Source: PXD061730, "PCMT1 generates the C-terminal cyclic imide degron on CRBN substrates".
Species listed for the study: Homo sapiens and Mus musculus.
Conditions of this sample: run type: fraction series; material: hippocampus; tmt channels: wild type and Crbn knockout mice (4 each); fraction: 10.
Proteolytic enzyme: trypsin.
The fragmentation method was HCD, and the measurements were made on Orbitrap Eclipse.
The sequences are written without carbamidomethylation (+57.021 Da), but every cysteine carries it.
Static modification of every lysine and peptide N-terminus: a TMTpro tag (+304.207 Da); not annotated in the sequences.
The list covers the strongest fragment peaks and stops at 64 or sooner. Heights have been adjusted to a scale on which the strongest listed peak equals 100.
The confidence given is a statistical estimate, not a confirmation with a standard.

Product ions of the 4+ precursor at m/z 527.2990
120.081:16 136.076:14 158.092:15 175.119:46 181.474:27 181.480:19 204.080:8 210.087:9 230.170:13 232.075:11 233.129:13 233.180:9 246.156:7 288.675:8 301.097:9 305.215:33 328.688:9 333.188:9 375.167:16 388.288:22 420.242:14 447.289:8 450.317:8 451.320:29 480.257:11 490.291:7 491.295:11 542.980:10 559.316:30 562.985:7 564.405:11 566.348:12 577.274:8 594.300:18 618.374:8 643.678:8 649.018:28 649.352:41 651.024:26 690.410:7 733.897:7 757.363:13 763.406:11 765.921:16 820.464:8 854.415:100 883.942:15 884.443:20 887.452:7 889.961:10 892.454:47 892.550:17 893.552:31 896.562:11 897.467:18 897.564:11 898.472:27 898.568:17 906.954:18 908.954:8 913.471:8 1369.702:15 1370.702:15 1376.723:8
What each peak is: 175.119 -> y1 +R, 246.156 -> y2 +A, 333.188 -> y3 +S, 480.257 -> y4 +F, 594.300 -> y5 +N, 757.363 -> y6 +Y, 854.415 -> y7 +P, 765.921 -> y10++ +PFK, 562.985 -> y11+++ +R, 420.242 -> b1 +D, 288.675 -> b2++ +R, 820.464 -> b4 +PF, 542.980 -> b8+++, 158.092 -> y1-NH3, 577.274 -> y5-NH3, 559.316 -> b2-NH3, 328.688 -> b3-NH3++, 618.374 -> b5-NH3++, 375.167 -> int(PYN), 120.081 -> imm. F, 136.076 -> imm. Y, 305.215 -> tag ion
Peptide matches: {"DRPFKPYNFSAR": "99%"}
Modified residues: only the fixed ones | Formula: C85[13C]14H150N22[15N]4O24 | Precursor error: +0.1 ppm | Intensity explained: 39% | Backbone bonds with an ion: 10 of 11 | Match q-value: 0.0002 | Neutral mass: 2105.167 Da | Residues the ladder does not order: P3-F4